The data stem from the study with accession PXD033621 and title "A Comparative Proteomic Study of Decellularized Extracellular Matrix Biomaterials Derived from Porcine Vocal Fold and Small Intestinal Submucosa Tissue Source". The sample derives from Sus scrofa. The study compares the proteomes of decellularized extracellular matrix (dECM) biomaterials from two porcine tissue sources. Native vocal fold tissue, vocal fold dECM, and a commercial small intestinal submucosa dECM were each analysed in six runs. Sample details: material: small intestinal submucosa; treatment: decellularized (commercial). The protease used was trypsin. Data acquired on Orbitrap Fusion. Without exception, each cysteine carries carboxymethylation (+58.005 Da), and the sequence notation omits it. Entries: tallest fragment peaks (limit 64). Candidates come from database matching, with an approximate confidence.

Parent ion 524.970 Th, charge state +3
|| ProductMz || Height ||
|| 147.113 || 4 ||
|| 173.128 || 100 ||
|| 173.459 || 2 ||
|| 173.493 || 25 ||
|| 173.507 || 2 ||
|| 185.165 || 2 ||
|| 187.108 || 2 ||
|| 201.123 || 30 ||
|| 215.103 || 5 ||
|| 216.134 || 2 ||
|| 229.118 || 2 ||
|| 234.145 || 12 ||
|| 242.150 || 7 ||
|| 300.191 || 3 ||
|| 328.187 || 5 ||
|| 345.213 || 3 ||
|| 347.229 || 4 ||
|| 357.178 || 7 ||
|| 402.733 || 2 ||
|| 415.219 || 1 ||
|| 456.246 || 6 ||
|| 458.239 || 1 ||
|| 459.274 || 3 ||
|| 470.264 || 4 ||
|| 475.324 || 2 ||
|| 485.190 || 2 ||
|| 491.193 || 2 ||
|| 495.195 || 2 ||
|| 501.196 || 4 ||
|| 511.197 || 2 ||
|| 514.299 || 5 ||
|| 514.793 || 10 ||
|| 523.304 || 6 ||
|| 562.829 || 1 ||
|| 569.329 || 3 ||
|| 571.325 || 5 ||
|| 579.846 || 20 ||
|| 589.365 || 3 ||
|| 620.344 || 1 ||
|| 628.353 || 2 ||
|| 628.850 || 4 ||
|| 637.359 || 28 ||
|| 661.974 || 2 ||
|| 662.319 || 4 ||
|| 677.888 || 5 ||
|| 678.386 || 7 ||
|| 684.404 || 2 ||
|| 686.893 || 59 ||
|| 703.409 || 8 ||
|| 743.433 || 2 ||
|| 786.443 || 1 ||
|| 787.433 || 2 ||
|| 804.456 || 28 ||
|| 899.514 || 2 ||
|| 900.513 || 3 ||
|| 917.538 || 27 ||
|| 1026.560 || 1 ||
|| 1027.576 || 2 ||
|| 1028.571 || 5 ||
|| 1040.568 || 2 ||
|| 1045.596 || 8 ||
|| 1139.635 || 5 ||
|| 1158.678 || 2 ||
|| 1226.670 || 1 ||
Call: SLVDLQLTNNKISK
Certainty: high
Matched intensity: 85%; Bond coverage: 13 of 13; Observed mass: 1571.888 Da; Order taken from the database: none
What each peak is:
147.113: y1 +K
234.145: y2 +S
347.229: y3 +I
475.324: y4 +K
589.365: y5 +N
703.409: y6 +N
804.456: y7 +T
402.733: y7^2+
917.538: y8 +L
459.274: y8^2+
1045.596: y9 +Q
523.304: y9^2+
1158.678: y10 +L
579.846: y10^2+
637.359: y11^2+ +D
686.893: y12^2+ +V
743.433: y13^2+ +L
201.123: b2 +SL
300.191: b3 +V
415.219: b4 +D
1226.670: b11
216.134: y2-H2O
786.443: y7-H2O
787.433: y7-NH3
900.513: y8-NH3
1028.571: y9-NH3
514.299: y9-H2O^2+
514.793: y9-NH3^2+
628.353: y11-H2O^2+
628.850: y11-NH3^2+
677.888: y12-H2O^2+
678.386: y12-NH3^2+
173.128: a2
187.108: internal VD-CO
215.103: internal VD
229.118: internal DL
242.150: internal LQ
328.187: internal LVD
357.178: internal DLQ
456.246: internal VDLQ
458.239: internal TNNK
470.264: internal DLQL